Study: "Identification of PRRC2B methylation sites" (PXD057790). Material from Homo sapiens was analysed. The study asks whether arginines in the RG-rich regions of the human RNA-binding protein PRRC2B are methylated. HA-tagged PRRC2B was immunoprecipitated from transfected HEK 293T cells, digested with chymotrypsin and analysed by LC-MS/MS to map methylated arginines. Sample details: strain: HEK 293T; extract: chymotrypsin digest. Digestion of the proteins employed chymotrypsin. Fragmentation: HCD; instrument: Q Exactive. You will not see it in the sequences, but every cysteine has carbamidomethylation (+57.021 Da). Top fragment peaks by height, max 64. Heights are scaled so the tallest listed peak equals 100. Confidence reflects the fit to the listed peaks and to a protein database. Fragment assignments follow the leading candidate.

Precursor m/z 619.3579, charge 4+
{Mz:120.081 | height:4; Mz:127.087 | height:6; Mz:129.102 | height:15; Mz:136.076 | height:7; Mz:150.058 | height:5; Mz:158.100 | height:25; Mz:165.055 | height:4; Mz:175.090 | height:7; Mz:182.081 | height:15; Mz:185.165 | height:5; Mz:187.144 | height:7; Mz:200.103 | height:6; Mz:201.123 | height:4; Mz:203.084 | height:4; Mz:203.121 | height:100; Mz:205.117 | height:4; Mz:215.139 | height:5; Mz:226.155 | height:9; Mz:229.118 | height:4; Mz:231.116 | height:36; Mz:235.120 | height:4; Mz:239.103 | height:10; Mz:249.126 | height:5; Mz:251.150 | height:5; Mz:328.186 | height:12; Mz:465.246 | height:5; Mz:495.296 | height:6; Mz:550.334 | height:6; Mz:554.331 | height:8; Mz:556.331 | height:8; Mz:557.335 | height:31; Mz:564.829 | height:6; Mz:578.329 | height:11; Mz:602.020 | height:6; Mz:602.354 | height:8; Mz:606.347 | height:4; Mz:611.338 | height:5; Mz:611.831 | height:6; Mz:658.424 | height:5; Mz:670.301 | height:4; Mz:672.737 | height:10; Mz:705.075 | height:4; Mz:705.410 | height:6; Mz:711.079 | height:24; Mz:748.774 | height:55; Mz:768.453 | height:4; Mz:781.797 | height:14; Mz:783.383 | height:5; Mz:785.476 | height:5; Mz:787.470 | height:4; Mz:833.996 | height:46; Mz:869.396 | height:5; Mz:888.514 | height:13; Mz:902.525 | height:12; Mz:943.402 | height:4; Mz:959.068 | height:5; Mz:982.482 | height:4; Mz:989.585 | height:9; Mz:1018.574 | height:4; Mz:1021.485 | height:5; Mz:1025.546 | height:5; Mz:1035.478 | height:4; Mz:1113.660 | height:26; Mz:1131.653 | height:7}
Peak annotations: 201.123 [int. TV]; 203.121 [a2]; 226.155 [int. PK]; 229.118 [int. ID]; 231.116 [b2]; 235.120 [int. HP]; 251.150 [int. LH]; 328.186 [int. VID]; 465.246 [int. DVLH]; 554.331 [int. PGKATV]; 556.331 [y15³⁺]; 557.335 [y9²⁺]; 602.020 [y16³⁺]; 602.354 [y16³⁺ isotope]; 658.424 [y5]; 672.737 [y18³⁺]; 711.079 [y19³⁺]; 748.774 [y20³⁺]; 781.797 [y21³⁺]; 785.476 [y14²⁺]; 787.470 [y6]; 833.996 [y15²⁺]; 888.514 [y7]; 902.525 [y16²⁺]; 959.068 [y17²⁺]; 1113.660 [y9]
Peptide call: MVIDVLHPGKATVPKTEIREKL [0.99]
Calculated mass: 2473.4091 Da; Intensity explained: 65%; Backbone bonds with an ion: 12 of 21; Species: Homo sapiens; Stretches of unproven order: G9-V13, P14-K15, I18-L22